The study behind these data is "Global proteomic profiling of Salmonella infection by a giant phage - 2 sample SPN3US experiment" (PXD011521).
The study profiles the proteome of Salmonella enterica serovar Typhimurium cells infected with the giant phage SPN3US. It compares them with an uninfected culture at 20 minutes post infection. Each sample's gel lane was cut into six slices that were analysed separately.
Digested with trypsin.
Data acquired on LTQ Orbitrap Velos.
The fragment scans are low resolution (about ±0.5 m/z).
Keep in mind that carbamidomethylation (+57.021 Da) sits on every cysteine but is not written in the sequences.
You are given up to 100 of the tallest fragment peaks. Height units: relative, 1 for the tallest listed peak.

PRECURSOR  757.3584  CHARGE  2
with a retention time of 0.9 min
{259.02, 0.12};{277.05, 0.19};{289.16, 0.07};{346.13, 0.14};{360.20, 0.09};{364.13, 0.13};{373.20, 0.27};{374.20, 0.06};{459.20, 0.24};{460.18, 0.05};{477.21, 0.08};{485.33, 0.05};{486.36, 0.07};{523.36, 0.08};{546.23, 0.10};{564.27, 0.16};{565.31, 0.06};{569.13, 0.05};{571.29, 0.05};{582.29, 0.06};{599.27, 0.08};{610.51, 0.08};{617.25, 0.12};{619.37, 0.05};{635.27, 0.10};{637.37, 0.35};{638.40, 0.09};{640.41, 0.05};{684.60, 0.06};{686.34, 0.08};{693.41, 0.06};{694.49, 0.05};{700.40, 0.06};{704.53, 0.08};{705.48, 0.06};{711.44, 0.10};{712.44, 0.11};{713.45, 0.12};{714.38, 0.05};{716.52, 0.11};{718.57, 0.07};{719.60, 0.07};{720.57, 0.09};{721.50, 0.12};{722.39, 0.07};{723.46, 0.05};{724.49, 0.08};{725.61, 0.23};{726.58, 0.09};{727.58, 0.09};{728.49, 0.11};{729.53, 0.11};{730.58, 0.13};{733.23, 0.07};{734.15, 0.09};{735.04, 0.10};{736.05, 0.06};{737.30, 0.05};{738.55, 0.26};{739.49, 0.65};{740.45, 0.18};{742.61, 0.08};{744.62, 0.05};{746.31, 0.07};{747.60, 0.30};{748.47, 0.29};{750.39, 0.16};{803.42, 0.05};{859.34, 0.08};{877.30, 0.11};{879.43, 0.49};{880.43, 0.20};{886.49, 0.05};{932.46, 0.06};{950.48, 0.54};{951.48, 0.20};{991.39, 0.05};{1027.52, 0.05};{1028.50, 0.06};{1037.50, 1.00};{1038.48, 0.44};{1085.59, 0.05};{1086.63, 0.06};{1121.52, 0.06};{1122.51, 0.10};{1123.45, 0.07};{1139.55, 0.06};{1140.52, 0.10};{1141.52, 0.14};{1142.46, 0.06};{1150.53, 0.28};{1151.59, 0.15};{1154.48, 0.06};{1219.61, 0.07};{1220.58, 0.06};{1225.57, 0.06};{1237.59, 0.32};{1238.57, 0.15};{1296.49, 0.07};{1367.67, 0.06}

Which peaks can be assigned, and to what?
b2-H2O = 259.02; b2 = 277.05; y3 = 289.16; b3-H2O = 346.13; y4 = 360.20; b3 = 364.13; b4-H2O = 459.20; b4 = 477.21; y5 = 523.36; b5-H2O = 546.23; b5 = 564.27; b5 isotope = 565.31; b6-H2O = 617.25; b6 = 635.27; y6 = 637.37; y6 isotope = 638.40; b7-H2O = 746.31; y7 = 750.39; b8-H2O = 859.34; b8 = 877.30; y8 = 879.43; y8 isotope = 880.43; y9-H2O = 932.46; y9 = 950.48; y9 isotope = 951.48; b9 = 991.39; y10 = 1037.50; y10 isotope = 1038.48; y11 = 1150.53; y11 isotope = 1151.59; b10 = 1154.48; y12-H2O = 1219.61; b11 = 1225.57; y12 = 1237.59; y12 isotope = 1238.57; b12 = 1296.49; b13 = 1367.67

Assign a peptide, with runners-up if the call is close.
M[+15.9949]ESLSAEINYAAAK
Certainty: 0.99
Close rivals: none in contention

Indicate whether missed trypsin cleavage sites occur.
Zero.

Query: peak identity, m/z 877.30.
It is b8 at m/z 877.30: the first 8 residues (MESLSAEI), charge 1+.

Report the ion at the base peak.
The peak at m/z 1037.50 is assigned to y10, which represents the last 10 residues (SAEINYAAAK), charge 1+.